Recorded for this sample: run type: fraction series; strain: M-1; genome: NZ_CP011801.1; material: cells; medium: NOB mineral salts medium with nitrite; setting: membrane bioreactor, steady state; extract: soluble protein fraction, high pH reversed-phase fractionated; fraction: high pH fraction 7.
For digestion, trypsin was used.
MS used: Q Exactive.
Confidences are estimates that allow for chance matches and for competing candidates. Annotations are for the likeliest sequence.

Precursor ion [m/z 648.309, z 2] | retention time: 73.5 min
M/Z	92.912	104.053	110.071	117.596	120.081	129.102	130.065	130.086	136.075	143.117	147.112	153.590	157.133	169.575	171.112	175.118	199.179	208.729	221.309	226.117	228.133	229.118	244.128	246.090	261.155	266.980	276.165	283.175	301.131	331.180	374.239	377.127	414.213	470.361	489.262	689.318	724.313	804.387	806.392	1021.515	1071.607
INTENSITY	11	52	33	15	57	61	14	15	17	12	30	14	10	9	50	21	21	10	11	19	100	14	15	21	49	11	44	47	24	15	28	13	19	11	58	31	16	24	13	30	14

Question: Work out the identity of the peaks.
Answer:
ion	m/z
b3	228.133
y1-H2O	129.102
y4	489.262
M immonium	104.053
b2	171.112
y2	261.155
y1	147.112
y3	374.239
y1-NH3	130.086
y2-NH3	244.128
a2	143.117

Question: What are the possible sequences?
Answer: LGGM(+15.99)M(+15.99)VWDLNK - 0.98